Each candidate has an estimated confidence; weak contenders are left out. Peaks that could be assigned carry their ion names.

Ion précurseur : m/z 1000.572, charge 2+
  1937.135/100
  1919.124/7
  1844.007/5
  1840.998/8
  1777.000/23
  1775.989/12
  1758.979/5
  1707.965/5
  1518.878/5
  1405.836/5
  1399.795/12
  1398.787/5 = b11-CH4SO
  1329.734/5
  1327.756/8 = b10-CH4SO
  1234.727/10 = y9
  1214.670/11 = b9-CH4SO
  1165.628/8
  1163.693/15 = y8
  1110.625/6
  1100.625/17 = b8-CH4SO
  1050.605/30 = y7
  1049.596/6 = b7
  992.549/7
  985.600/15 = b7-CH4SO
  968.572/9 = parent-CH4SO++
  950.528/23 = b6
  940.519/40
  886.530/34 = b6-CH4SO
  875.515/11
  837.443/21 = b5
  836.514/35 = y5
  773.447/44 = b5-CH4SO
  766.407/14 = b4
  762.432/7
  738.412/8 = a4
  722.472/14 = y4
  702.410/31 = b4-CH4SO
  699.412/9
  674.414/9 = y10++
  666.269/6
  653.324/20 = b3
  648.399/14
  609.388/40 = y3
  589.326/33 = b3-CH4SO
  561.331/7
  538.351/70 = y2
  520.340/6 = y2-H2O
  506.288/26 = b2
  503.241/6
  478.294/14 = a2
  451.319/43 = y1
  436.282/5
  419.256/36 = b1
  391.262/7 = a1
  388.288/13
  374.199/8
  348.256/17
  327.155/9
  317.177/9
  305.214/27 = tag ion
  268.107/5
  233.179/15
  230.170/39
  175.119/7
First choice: [TMTpro]-NSM[Oxidation]IALVDNLASK[TMTpro]
P(correct): 0.99
Alternative assignments: none
Formula: C74[13C]14H152N18[15N]4O27S
Theoretical neutral mass: 1999.1269 Da
Bond coverage: 12 of 12
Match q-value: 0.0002

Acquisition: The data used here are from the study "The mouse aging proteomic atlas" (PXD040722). Species: Mus musculus. Tissue pulverised in liquid nitrogen; whole-tissue lysate in Laemmli buffer or low-soluble fraction after SDS/water washes; S-Trap trypsin digestion, TMT16plex labelling, high-pH RP fractionation; nano-LC C18 on Orbitrap Fusion Lumos, positive DDA. Sample details: strain: C57BL/6J; genotype: wild type; mixed in run: ages 6, 15, 24 and 30 months. Protein cleavage by trypsin. The peptides were measured on Orbitrap Fusion Lumos.